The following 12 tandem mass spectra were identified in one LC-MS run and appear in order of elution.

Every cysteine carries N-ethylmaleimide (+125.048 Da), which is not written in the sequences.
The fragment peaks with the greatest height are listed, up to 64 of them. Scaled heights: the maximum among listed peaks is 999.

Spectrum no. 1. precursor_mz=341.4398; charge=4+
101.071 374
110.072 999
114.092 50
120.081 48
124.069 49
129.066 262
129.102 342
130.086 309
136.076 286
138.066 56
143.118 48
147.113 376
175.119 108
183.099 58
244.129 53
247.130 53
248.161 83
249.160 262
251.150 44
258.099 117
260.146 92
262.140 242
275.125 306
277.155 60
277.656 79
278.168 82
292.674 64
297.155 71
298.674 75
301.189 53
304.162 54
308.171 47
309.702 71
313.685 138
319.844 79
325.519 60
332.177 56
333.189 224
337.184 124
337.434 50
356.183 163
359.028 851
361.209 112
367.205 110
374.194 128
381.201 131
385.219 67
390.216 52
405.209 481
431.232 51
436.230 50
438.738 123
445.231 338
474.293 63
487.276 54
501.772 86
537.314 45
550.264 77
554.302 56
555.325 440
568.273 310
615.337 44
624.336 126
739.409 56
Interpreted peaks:
- imm. H, 110.072
- y1, 147.113
- imm. Q, 101.071
- y1-18, 129.102
- b7^2+, 445.231
- y1-17, 130.086
- b2, 275.125
- y2, 262.140
- b3-18, 356.183
- b6^2+, 381.201
- b3, 374.194
- b5, 624.336
- p-17^4+, 337.184
- y7^2+, 438.738
- y3, 361.209
- b8^2+, 501.772
- b7^3+, 297.155
- y5-18^2+, 292.674
- y4, 474.293
- y6, 739.409
- b2^2+, 138.066
- b4, 487.276
- y2-18, 244.129
- a2, 247.130
- p-17^4+ isotope, 337.434
- b7-18^2+, 436.230
- LH internal, 251.150
Suggested sequence: HHVLHHQLVDK, 0.99

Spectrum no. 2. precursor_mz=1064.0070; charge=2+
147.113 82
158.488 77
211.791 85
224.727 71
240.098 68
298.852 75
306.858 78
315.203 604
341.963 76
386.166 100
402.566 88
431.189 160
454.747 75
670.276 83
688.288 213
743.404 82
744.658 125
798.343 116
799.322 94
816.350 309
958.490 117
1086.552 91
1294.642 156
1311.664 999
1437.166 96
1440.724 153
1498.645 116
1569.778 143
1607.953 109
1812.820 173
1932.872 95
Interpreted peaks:
- y12, 1311.664
- y3, 315.203
- b7, 816.350
- b6, 688.288
- b16, 1812.820
- b4, 431.189
- y12-17, 1294.642
- y9, 958.490
- b7-18, 798.343
- QQE internal, 386.166
- b7-17, 799.322
- y10, 1086.552
- b6-18, 670.276
- y7, 743.404
- y1, 147.113
Suggested sequence: SSQQQEQPQQSQSQNVPAK, 0.90

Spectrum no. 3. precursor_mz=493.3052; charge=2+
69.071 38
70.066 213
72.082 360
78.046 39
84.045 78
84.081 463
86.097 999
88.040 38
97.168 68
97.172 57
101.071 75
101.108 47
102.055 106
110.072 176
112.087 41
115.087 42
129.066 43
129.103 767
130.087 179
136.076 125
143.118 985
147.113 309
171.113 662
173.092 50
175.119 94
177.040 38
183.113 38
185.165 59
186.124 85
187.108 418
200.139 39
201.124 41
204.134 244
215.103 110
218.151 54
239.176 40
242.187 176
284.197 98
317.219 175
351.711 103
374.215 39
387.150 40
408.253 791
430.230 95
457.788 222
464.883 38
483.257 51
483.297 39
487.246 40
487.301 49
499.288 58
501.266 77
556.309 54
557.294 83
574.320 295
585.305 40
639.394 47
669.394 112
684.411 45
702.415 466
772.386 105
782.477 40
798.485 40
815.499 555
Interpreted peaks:
- imm. L/I, 86.097
- a2, 143.118
- y7^2+, 408.253
- y1-18, 129.103
- b2, 171.113
- y7, 815.499
- y6, 702.415
- imm. K-17, 84.081
- y2-17, 187.108
- imm. V, 72.082
- y1, 147.113
- y5, 574.320
- y2, 204.134
- y8^2+, 457.788
- y1-17, 130.087
- IK internal, 242.187
- y3, 317.219
- b6, 669.394
- imm. E, 102.055
- y6^2+, 351.711
- b3, 284.197
- y2-18, 186.124
- y5-17, 557.294
- imm. E-18, 84.045
- imm. Q, 101.071
- IKQE internal, 499.288
- y5-18, 556.309
- imm. K, 101.108
- y6-18, 684.411
- b7, 782.477
Suggested sequence: AVIKQELGK, 0.99

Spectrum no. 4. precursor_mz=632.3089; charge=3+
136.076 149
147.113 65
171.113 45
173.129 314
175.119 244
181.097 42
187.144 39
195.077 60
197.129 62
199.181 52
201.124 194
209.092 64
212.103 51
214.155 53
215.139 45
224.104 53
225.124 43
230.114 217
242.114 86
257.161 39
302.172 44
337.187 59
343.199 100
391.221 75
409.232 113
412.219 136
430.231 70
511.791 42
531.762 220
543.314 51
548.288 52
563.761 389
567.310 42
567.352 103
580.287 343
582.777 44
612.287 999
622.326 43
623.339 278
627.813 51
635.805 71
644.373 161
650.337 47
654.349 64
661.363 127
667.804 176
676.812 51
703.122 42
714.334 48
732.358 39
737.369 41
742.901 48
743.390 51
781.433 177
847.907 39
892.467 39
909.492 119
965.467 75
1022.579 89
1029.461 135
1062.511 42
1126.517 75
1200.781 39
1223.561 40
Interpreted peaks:
- y11^2+, 612.287
- y10^2+, 563.761
- y11-64^2+, 580.287
- a2, 173.129
- y1, 175.119
- y10-64^2+, 531.762
- TQ internal, 230.114
- b2, 201.124
- y12-18^2+, 667.804
- b4-18, 412.219
- y9, 1029.461
- y3, 409.232
- LTQ internal, 343.199
- y9-64, 965.467
- y10, 1126.517
- y3-18, 391.221
- b4, 430.231
- b6-18, 654.349
- LT-18 internal, 197.129
- b5, 543.314
- y12^2+, 676.812
- TQ-18 internal, 212.103
- y6, 714.334
- y6-64, 650.337
- LT internal, 215.139
- b3, 302.172
- y10-64, 1062.511
- y11, 1223.561
- y15^2+, 847.907
- LT-28 internal, 187.144
Suggested sequence: SLTQIEPPPAM[Oxidation]SAM[Oxidation]PHR, 0.99

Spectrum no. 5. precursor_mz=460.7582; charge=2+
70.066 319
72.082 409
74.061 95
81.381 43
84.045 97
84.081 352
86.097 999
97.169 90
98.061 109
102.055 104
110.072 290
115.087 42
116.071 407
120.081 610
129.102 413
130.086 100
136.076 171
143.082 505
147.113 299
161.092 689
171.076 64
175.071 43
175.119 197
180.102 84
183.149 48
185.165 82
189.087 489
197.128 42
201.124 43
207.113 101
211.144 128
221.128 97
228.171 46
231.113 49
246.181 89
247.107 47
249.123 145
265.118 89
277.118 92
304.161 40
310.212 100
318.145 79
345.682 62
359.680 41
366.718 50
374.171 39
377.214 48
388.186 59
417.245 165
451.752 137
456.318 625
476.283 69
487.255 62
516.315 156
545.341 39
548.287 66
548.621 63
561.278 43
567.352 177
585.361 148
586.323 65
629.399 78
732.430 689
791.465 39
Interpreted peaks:
- imm. L/I, 86.097
- a2, 161.092
- y6, 732.430
- y4, 456.318
- imm. F, 120.081
- b2, 189.087
- y1-18, 129.102
- imm. V, 72.082
- imm. K-17, 84.081
- imm. P, 70.066
- y1, 147.113
- y5-18, 567.352
- y7^2+, 417.245
- y5, 585.361
- TF internal, 249.123
- p-18^2+, 451.752
- PL internal, 211.144
- imm. E, 102.055
- y1-17, 130.086
- PLV internal, 310.212
- TF-28 internal, 221.128
- imm. E-18, 84.045
- imm. T, 74.061
- FE internal, 277.118
- y2, 246.181
- b3-18, 318.145
- b2-18, 171.076
- FEPL internal, 487.255
- y6^2+, 366.718
- TF-18 internal, 231.113
- PL-28 internal, 183.149
- y2-18, 228.171
- FEP internal, 374.171
Suggested sequence: STFEPLVK, 0.99

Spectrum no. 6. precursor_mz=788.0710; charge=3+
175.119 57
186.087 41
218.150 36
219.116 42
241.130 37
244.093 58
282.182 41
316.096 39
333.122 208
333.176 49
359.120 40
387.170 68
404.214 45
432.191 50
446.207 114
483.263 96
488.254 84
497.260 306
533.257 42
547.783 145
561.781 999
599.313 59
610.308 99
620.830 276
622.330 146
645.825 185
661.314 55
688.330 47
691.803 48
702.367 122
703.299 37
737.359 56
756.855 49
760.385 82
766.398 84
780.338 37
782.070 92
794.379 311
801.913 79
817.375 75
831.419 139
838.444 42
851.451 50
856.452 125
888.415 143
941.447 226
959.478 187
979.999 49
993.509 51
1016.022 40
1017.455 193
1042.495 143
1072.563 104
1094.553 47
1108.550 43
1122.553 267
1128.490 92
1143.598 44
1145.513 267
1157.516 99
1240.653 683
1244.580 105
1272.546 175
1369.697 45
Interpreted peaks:
- b10^2+, 561.781
- y12, 1240.653
- b9^2+, 497.260
- y12^2+, 620.830
- b10, 1122.553
- y9, 959.478
- b12^2+, 645.825
- y8, 831.419
- b8, 856.452
- b13^2+, 702.367
- y10, 1072.563
- b11^2+, 610.308
- p-18^3+, 782.070
- b14^2+, 766.398
- b9-18^2+, 488.254
- y7, 760.385
- b15^2+, 801.913
- b5, 599.313
- y6, 661.314
- b9, 993.509
- b16^2+, 851.451
- y3, 333.176
- b18^2+, 979.999
- y21-18^2+, 1094.553
- y13, 1369.697
- y4, 404.214
- y11, 1143.598
- b21^2+, 1108.550
- y5, 533.257
- b8-18, 838.444
- PAI internal, 282.182
Suggested sequence: RLEAELGSHEPAIQAVQEAGEK, 0.99

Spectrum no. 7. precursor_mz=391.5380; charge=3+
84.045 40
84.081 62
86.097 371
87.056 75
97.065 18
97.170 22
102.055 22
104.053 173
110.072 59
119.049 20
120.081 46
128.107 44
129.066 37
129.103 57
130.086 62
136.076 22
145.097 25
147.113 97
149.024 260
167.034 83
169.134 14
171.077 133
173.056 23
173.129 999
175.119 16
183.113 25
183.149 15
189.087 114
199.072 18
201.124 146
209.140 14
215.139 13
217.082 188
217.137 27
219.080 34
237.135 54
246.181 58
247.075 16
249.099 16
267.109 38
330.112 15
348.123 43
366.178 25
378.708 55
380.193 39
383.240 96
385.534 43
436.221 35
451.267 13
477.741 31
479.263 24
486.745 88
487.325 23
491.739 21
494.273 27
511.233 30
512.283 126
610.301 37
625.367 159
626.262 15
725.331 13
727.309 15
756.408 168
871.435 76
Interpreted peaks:
- a2, 173.129
- imm. L/I, 86.097
- TD internal, 217.082
- imm. M, 104.053
- y6, 756.408
- y5, 625.367
- b2, 201.124
- y4, 512.283
- TD-28 internal, 189.087
- y1, 147.113
- y3, 383.240
- y8^2+, 486.745
- y7, 871.435
- y1-17, 130.086
- imm. K-17, 84.081
- imm. H, 110.072
- y2, 246.181
- y1-18, 129.103
- y6^2+, 378.708
- HV internal, 237.135
- TDM internal, 348.123
- p-18^3+, 385.534
- imm. E-18, 84.045
- LEH internal, 380.193
- EH internal, 267.109
- y7^2+, 436.221
- DM-28 internal, 219.080
- y8-18^2+, 477.741
- MLEH internal, 511.233
- y4-18, 494.273
- b2-18, 183.113
- EHV internal, 366.178
- LEHV internal, 479.263
- imm. E, 102.055
- TD-18 internal, 199.072
- EH-18 internal, 249.099
- DM internal, 247.075
- TDM-18 internal, 330.112
- HV-28 internal, 209.140
- LT internal, 215.139
Suggested sequence: SLTDMLEHVK, 0.99

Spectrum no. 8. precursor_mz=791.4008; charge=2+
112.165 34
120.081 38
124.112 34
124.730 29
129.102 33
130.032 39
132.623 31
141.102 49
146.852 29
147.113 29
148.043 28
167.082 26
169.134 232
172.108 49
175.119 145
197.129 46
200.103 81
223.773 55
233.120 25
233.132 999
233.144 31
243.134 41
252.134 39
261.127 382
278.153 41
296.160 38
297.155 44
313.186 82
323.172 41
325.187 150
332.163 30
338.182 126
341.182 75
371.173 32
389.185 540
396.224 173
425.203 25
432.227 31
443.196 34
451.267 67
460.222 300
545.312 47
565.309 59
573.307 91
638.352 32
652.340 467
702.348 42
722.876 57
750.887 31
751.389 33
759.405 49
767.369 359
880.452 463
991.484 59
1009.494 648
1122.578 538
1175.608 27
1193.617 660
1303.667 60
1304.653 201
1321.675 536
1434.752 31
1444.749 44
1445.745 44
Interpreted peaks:
- a2, 233.132
- y10, 1193.617
- y8, 1009.494
- b3, 389.185
- y9, 1122.578
- y11, 1321.675
- y5, 652.340
- y7, 880.452
- b2, 261.127
- y6, 767.369
- b4, 460.222
- y11-17, 1304.653
- b4-64, 396.224
- b3-64, 325.187
- y1, 175.119
- y2, 338.182
- b5, 573.307
- IQA internal, 313.186
- QA internal, 200.103
- y3, 451.267
- y11-18, 1303.667
- y4, 565.309
- y8-18, 991.484
- p-64^2+, 759.405
- QA-28 internal, 172.108
- a5, 545.312
- b2-64, 197.129
- b6, 702.348
- LE internal, 243.134
- b4-17, 443.196
- b3-18, 371.173
- b6-64, 638.352
- y12, 1434.752
- a4, 432.227
- y10-18, 1175.608
Suggested sequence: M[Oxidation]IQALELDSNLYR, 0.99

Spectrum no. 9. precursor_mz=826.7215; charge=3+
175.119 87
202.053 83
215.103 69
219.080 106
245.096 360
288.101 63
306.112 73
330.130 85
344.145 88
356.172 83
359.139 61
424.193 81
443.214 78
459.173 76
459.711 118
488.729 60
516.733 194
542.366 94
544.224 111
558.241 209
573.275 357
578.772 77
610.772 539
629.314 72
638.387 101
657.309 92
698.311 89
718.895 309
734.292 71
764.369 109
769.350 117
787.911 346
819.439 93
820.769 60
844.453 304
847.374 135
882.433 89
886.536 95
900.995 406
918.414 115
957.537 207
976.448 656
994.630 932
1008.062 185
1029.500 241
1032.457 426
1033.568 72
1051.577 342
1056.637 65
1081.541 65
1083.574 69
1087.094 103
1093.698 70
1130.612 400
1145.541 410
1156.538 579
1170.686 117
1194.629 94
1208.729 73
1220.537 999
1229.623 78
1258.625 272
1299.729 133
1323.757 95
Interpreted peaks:
- y10, 1220.537
- y8, 976.448
- y10-64, 1156.538
- y10^2+, 610.772
- b9, 1032.457
- b10, 1145.541
- b10^2+, 573.275
- b11, 1258.625
- b9^2+, 516.733
- b7, 847.374
- b8^2+, 459.711
- b8, 918.414
- y6, 764.369
- b11-64, 1194.629
- y1, 175.119
- b7^2+, 424.193
- y10-64^2+, 578.772
- b6, 734.292
- b10-64, 1081.541
- b6-17^2+, 359.139
- y8^2+, 488.729
Suggested sequence: THFM[Oxidation]SNLANLIPM[Oxidation]PDYNQSPR, 0.90

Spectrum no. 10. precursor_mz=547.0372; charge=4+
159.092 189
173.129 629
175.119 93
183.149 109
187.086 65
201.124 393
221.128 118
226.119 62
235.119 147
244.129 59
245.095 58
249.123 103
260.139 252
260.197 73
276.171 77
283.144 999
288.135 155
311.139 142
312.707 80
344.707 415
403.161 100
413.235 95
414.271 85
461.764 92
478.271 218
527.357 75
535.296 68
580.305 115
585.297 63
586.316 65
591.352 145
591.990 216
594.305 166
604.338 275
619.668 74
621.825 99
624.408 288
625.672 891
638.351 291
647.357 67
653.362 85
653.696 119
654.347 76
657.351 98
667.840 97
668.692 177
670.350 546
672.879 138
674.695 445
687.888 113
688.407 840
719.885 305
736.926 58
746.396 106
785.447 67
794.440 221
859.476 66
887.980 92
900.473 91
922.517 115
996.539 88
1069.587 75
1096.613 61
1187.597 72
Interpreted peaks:
- a2, 283.144
- y15^3+, 625.672
- y6, 688.407
- y16^3+, 674.695
- y6^2+, 344.707
- y6-64, 624.408
- TW-28 internal, 260.139
- y13^2+, 794.440
- y4, 478.271
- y14^3+, 591.990
- imm. W, 159.092
- TW internal, 288.135
- PH internal, 235.119
- y5, 591.352
- b2, 311.139
- y11^2+, 672.879
- FT-28 internal, 221.128
- y8, 922.517
- FT internal, 249.123
- TWD internal, 403.161
- y7^2+, 413.235
- y8^2+, 461.764
- y4-64, 414.271
- y6-64^2+, 312.707
- KF internal, 276.171
- y5-64, 527.357
- y9, 1069.587
- y2, 260.197
- y9^2+, 535.296
- DK internal, 244.129
- y12^2+, 736.926
Suggested sequence: YFTWDKFKFPHPLAM[Oxidation]IK, 0.99

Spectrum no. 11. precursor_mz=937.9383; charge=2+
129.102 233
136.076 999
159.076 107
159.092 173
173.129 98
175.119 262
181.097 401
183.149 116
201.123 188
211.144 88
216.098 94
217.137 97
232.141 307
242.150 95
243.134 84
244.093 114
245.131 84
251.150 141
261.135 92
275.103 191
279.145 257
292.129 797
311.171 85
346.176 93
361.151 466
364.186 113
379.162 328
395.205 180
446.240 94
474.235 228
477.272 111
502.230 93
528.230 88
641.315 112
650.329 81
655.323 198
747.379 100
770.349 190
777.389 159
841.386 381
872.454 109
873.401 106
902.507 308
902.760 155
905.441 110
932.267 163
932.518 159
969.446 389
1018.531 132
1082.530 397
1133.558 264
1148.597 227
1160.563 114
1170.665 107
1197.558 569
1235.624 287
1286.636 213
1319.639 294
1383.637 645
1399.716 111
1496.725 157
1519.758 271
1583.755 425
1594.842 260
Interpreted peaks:
- imm. Y, 136.076
- b2, 292.129
- y11, 1383.637
- y10, 1197.558
- b3-18, 361.151
- y13, 1583.755
- y9, 1082.530
- y8, 969.446
- y7, 841.386
- b3, 379.162
- y2, 232.141
- y11-64, 1319.639
- y13-64, 1519.758
- y10-64, 1133.558
- y1, 175.119
- b4-18, 474.235
- y5, 655.323
- b2-17, 275.103
- y6, 770.349
- SL internal, 201.123
- y3, 395.205
- imm. W, 159.092
- y7-64, 777.389
- y12, 1496.725
- y9-64, 1018.531
- SL-28 internal, 173.129
- LQ internal, 242.150
- QS internal, 216.098
- SLWD internal, 502.230
Suggested sequence: YQSLWDLQADM[Oxidation]LYGR, 0.99

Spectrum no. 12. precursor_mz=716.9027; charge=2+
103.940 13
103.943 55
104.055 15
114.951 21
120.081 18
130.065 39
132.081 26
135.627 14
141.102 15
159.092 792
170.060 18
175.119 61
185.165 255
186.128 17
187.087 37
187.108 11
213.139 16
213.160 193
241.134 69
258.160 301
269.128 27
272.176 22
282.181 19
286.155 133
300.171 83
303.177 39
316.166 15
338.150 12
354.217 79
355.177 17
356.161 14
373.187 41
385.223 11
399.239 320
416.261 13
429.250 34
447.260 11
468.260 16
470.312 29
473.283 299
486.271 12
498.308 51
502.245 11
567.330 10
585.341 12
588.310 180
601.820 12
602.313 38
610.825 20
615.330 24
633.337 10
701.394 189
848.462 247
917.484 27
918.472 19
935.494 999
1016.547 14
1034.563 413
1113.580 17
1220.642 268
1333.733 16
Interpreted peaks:
- y8, 935.494
- imm. W, 159.092
- y9, 1034.563
- b3, 399.239
- WV-28 internal, 258.160
- y4, 473.283
- y10, 1220.642
- a2, 185.165
- y7, 848.462
- b2, 213.160
- y6, 701.394
- y5, 588.310
- WV internal, 286.155
- LW internal, 300.171
- y1, 175.119
- b4, 498.308
- WVS internal, 373.187
- y2, 303.177
- y10-17^2+, 602.313
- a4, 470.312
- y8-18, 917.484
- LW-28 internal, 272.176
- y10^2+, 610.825
- y8-17, 918.472
- imm. F, 120.081
- WVS-18 internal, 355.177
- y11, 1333.733
- y9-18, 1016.547
- y3, 416.261
- b5, 585.341
- LWVS internal, 486.271
- y10-18^2+, 601.820
- VSFL internal, 447.260
- VS internal, 187.108
- b5-18, 567.330
Suggested sequence: VLWVSFLDGLQR, 0.99

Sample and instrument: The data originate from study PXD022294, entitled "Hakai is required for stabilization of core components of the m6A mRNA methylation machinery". Taxonomy: Drosophila melanogaster. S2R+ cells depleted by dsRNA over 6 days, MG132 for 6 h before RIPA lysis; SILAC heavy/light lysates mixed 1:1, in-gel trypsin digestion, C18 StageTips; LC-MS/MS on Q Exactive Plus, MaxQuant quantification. The sample: strain: S2R+; material: cells; genotype: control knockdown (lacZ dsRNA). The protease used was trypsin. Tandem mass spectra were obtained on Q Exactive Plus by means of HCD fragmentation.